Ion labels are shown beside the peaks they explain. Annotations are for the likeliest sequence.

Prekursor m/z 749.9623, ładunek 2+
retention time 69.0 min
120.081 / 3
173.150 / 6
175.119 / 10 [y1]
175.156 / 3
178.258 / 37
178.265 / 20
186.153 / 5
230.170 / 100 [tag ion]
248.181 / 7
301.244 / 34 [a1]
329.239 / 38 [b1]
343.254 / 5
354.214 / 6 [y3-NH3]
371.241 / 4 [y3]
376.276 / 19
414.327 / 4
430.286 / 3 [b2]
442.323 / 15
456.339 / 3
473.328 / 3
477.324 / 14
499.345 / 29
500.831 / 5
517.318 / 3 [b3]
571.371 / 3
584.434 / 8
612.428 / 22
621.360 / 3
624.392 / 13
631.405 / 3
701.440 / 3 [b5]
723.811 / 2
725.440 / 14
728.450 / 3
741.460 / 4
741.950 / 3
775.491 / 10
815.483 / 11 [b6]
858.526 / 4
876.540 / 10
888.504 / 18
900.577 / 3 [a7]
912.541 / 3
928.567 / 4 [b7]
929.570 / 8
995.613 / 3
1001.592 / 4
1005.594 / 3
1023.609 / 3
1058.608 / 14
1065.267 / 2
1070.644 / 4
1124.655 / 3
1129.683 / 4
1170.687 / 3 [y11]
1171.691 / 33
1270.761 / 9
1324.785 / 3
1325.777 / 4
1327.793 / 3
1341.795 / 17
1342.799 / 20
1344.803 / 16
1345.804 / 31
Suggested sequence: (+229.16)-VTSLANLISPVR, 0.99
Mods: a TMT 6/10/11-plex tag on the N-terminus | Formula: C64[13C]4H120N17[15N]O19 | Calculated mass: 1497.9082 Da | Intensity explained: 31% | Bond coverage: 8 of 11 | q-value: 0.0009 | Protein: Neuroepithelial cell-transforming gene 1 protein isoform X1 (Net1, A0A9J7JFQ3) | Protein positions: 99-110 | Protein's organism: Cricetulus griseus | Observed mass: 1497.910 Da | Residues the ladder does not order: L4-A5, I8-S9, P10-V11
Likely also present: (+229.16)-VLGIYTFTK(+229.16), charge 2, m/z 750.47; its peaks: 376.276 is y1, 442.323 is b2, 477.324 is y2, 499.345 is b3, 612.428 is b4, 624.392 is y3, 725.440 is y4, 775.491 is b5, 876.540 is b6, 888.504 is y5, 1001.592 is y6, 1023.609 is b7, 1058.608 is y7, 1124.655 is b8, 1171.691 is y8

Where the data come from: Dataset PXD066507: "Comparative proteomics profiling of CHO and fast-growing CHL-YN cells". The sample was obtained from Cricetulus griseus. RIPA lysis, DTT/iodoacetamide, SP3 cleanup, on-bead trypsin digestion, TMT10plex labelling, pooling, basic reversed-phase fractionation into 24 fractions; nanoLC C18 90 min gradient, Orbitrap Fusion Lumos, data-dependent top-15 HCD MS2. Recorded for this sample: tmt channels: CHO-K1-IgG cells, CHL-YN-IgG cells, lung tissue (triplicates); fraction: 23. The digesting enzyme was trypsin. Data were collected with HCD fragmentation on Orbitrap Fusion Lumos.